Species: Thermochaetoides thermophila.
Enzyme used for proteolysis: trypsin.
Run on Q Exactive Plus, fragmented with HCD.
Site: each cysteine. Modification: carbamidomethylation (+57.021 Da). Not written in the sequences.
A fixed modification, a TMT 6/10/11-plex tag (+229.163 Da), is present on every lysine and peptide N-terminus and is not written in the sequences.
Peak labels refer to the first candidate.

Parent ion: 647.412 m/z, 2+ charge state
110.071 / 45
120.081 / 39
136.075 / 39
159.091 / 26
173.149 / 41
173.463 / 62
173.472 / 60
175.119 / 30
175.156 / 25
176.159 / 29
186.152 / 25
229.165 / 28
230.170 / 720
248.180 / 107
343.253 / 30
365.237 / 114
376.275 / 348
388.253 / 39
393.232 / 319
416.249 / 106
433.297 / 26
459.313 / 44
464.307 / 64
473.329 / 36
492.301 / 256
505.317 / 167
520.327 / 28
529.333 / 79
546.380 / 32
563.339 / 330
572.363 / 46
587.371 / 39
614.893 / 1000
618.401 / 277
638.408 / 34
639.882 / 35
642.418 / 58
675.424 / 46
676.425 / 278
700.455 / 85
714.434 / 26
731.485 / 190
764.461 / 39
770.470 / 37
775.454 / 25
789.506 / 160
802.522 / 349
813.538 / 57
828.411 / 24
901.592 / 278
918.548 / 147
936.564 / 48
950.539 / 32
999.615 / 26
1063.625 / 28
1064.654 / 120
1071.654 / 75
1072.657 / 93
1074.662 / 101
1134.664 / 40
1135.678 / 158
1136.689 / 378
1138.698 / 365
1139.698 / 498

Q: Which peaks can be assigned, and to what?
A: 376.275 y1 | 505.317 y2 | 618.401 y3 | 731.485 y4 | 802.522 y5 | 901.592 y6 | 393.232 b1 | 492.301 b2 | 563.339 b3 | 676.425 b4 | 789.506 b5 | 918.548 b6 | 365.237 a1 | 464.307 a2 | 638.408 prec-H2O++ | 136.075 imm Y | 230.170 cleaved tag

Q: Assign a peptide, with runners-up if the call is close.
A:
1. YVAILEK (99%)